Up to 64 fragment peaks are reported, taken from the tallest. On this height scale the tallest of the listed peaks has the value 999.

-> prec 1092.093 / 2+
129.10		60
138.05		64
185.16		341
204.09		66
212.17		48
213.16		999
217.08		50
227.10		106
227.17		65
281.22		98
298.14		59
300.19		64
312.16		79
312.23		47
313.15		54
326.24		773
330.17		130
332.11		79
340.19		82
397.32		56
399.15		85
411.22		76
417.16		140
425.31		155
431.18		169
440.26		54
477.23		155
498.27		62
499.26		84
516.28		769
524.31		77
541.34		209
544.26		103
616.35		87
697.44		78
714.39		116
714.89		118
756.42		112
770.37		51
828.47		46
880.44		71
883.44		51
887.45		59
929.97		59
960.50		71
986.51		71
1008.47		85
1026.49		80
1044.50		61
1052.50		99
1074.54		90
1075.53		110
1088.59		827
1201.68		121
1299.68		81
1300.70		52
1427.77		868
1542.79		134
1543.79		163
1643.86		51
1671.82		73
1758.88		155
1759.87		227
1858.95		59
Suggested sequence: VLIVSEDPELPYMRPPLSK [0.99]
Theoretical neutral mass: 2182.1708 Da
Matched intensity: 64%
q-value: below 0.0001
Protein's organism: Mus musculus
Fragment assignments:
- y1-H2O, 129.10
- a2, 185.16
- b2, 213.16
- internal SE, 217.08
- internal PE, 227.10
- internal LI, 227.17
- internal IVS, 300.19
- b3, 326.24
- internal SED, 332.11
- internal PEL, 340.19
- a4, 397.32
- b4, 425.31
- internal VSED, 431.18
- y5-NH3, 524.31
- y5, 541.34
- y6, 697.44
- y12^2+, 714.39
- y12^2+ isotope, 714.89
- b7, 756.42
- y7, 828.47
- y9, 1088.59
- y10, 1201.68
- y12, 1427.77
- y13, 1542.79
- y13 isotope, 1543.79
- y15, 1758.88
- y15 isotope, 1759.87

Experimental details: Organism: Mus musculus. Recorded for this sample: genotype: wild type; material: heart; extract: integral membrane fraction (carbonate-extracted); time: adult. Enzyme used for proteolysis: trypsin.